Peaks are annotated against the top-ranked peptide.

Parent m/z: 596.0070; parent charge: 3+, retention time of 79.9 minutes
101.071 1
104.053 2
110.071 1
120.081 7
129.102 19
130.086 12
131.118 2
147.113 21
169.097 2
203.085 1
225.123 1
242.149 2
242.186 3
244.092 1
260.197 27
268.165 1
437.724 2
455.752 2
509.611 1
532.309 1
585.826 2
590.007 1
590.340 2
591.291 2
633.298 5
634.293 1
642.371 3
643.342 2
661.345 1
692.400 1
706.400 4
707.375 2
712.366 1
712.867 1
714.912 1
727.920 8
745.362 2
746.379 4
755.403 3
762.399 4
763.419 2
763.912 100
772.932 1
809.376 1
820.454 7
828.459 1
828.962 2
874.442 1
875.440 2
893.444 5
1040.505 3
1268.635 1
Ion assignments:
  101.071 Imm-Q
  120.081 Imm-F
  129.102 y1-H2O
  130.086 y1-NH3
  147.113 y1
  225.123 b2-NH3
  242.149 b2
  242.186 y2-H2O
  244.092 QD internal
  260.197 y2
  455.752 b8 2+
  585.826 b10 2+
  590.007 prec-H2O 3+
  590.340 prec-H2O 3+ isotope
  642.371 b11 2+
  706.400 b12 2+
  755.403 b13-NH3 2+
  763.912 b13 2+
  772.932 y13 2+
  820.454 b14 2+
  828.459 y14-NH3 2+
  828.962 y14-NH3 2+ isotope
First choice: LQNQRGGRIFLQDIK - secure, 99%
Monoisotopic mass: 1785.0009 Da | Cleavages seen: 7 of 14 | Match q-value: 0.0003 | Source protein: Ferritin heavy chain (FTH1, P02794) | Location: 73-87 | Species: Homo sapiens

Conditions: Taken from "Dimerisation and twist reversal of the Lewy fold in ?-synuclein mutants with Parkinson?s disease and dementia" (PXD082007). The sample originates from Homo sapiens. Recorded for this sample: material: brain; extract: sarkosyl-insoluble fraction; clinical group: Parkinson's disease; method: label-free LC-MS/MS, Q Exactive Plus. Proteins were subjected to digestion with trypsin. Method used for fragmentation: HCD.